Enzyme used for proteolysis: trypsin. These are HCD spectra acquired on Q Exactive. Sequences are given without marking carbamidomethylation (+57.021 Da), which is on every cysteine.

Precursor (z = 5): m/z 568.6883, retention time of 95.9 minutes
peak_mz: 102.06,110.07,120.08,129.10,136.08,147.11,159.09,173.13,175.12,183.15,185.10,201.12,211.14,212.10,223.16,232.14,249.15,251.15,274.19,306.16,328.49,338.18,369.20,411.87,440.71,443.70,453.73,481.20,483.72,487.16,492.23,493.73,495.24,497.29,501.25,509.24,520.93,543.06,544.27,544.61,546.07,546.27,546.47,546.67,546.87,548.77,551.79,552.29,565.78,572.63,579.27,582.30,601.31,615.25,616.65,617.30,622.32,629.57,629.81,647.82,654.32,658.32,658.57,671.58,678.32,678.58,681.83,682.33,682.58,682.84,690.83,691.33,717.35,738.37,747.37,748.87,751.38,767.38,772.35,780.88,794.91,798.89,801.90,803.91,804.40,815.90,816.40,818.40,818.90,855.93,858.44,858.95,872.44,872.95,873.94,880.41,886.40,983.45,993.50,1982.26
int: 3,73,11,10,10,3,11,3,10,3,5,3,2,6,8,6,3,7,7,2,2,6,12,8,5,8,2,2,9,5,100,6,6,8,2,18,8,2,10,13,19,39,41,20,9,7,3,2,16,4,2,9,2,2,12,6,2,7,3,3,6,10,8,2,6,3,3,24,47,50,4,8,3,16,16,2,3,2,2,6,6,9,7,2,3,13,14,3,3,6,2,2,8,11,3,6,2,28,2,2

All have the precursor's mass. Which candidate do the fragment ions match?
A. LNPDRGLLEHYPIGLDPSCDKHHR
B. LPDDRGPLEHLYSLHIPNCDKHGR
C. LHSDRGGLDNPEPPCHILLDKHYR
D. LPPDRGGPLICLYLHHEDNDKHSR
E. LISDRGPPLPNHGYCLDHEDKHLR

B

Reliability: 0.98
Labelled peaks: 175.12 (y1), 232.14 (y2), 369.20 (y3), 185.10 (y3(2+)), 497.29 (y4), 249.15 (y4(2+)), 772.35 (y6), 886.40 (y7), 443.70 (y7(2+)), 983.45 (y8), 492.23 (y8(2+)), 328.49 (y8(3+)), 548.77 (y9(2+)), 617.30 (y10(2+)), 411.87 (y10(3+)), 717.35 (y12(2+)), 798.89 (y13(2+)), 546.07 (y23(5+)), 211.14 (b2), 654.32 (b6), 751.38 (b7), 993.50 (b9), 565.78 (b10(2+)), 622.32 (b11(2+)), 747.37 (b13(2+)), 803.91 (b14(2+)), 872.44 (b15(2+)), 483.72 (y8-NH3(2+)), 738.37 (b13-H2O(2+)), 794.91 (b14-H2O(2+)), 183.15 (a2), 338.18 (internal-SLH), 487.16 (internal-PNCD), 615.25 (internal-PNCDK), 102.06 (immonium E), 110.07 (immonium H), 136.08 (immonium Y), 546.27 (y23(5+) iso1), 546.47 (y23(5+) iso2), 546.67 (y23(5+) iso3), 872.95 (b15(2+) iso1)